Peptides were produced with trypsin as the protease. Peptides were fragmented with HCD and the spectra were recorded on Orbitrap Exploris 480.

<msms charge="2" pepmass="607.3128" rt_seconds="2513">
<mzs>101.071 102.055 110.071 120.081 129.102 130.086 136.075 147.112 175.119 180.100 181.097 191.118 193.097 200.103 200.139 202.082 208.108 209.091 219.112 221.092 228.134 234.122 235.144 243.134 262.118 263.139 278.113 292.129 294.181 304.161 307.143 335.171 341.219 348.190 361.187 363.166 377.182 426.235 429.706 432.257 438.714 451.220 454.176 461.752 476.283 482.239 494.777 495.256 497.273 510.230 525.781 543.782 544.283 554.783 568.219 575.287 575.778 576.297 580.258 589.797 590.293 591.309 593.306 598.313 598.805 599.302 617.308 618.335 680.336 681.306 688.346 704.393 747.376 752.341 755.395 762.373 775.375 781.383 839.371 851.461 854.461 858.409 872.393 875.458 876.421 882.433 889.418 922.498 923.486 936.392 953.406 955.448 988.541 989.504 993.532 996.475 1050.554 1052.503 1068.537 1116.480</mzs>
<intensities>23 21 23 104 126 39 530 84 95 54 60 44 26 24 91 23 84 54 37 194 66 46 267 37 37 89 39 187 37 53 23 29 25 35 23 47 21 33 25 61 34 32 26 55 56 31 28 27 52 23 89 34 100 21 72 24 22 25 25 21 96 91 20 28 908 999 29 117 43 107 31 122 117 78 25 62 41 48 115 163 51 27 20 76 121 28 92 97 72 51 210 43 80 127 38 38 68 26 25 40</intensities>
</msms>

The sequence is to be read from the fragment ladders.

Charge 2+ and m/z 607.3128 put the neutral mass of the precursor at 1212.611 Da.

In the y series, reading runs from the C-terminus and begins at water plus a proton (19.018):
y1 147.112: +128.094 = K
y3 348.190: +201.078 = a gap that fits N + S (order open)
y4 476.283: +128.093 = K
y5 591.309: +115.026 = D
y6 704.393: +113.084 = L/I
y7 851.461: +147.068 = F
y8 922.498: +71.037 = A
y9 993.532: +71.034 = A
y10 1050.554: +57.022 = G
MH+ minus the last y ion: 163.06 = Y

Reading the b ions from the N-terminus, with a proton (1.007) as the start:
b2 221.092: +220.085 = a gap that fits G + Y (order open)
b3 292.129: +71.037 = A
b4 363.166: +71.037 = A
b5 510.230: +147.064 = F

Sequence with mass gaps: YGAAFLDK[201.078 Da]K. L = Leu or Ile.

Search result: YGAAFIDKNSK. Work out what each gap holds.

201.078 = NS (calculated 201.075)
Its calculated mass is 1212.614 Da, and the precursor gives 1212.611.

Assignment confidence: 0.99
Assignments:
m/z 120.081: immonium F
m/z 129.102: y1-H2O
m/z 130.086: y1-NH3
m/z 136.075: immonium Y
m/z 147.112: y1
m/z 193.097: a2
m/z 200.103: int(GAA)
m/z 221.092: b2
m/z 292.129: b3
m/z 335.171: a4
m/z 348.190: y3
m/z 363.166: b4
m/z 426.235: y7 2+
m/z 461.752: y8 2+
m/z 476.283: y4
m/z 482.239: a5
m/z 497.273: y9 2+
m/z 510.230: b5
m/z 525.781: y10 2+
m/z 591.309: y5
m/z 598.313: parent-H2O 2+
m/z 598.805: parent-NH3 2+
m/z 599.302: parent-NH3 2+ iso1
m/z 704.393: y6
m/z 851.461: y7
m/z 922.498: y8
m/z 993.532: y9
m/z 1050.554: y10
Apparently also in the isolation window: VYNSALNM[Oxidation]C[Carbamidomethyl]K (2+, m/z 608.28): b2 263.139, y2 307.143, b3 377.182, y3 454.176, y4 568.219, y5 681.306, y6 752.341, b7 762.373, y7 839.371, y9 1116.480